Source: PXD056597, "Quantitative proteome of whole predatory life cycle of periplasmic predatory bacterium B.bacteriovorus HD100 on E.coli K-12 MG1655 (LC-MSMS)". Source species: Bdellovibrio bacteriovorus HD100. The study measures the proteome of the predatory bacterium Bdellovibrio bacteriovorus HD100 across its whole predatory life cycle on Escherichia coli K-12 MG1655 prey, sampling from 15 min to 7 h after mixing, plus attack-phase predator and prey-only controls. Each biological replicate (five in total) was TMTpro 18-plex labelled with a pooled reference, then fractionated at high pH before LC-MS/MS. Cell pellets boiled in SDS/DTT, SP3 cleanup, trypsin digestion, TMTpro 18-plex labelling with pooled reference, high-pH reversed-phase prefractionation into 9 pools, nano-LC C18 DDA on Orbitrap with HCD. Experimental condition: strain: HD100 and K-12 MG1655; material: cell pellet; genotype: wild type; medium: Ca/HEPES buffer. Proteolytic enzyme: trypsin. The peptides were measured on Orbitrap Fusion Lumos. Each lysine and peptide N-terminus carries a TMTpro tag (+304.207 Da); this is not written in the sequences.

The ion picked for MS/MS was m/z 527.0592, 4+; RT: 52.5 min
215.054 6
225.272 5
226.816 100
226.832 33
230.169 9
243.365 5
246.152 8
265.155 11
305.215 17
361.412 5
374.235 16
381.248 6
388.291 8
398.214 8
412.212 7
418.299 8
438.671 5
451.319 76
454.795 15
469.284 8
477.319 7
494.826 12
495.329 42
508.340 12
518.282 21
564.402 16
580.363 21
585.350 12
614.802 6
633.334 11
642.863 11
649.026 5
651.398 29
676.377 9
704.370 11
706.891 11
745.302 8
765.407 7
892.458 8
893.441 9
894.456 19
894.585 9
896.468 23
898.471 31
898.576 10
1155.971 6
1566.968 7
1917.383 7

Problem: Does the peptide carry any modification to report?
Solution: No, there is none to report.

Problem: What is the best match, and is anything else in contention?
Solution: KGGGFGGDQELK, probability 0.99

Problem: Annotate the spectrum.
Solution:
305.215 → cleaved tag
451.319 → y1
454.795 → b4^2
564.402 → y2
585.350 → b7^2
642.863 → b8^2
706.891 → b9^2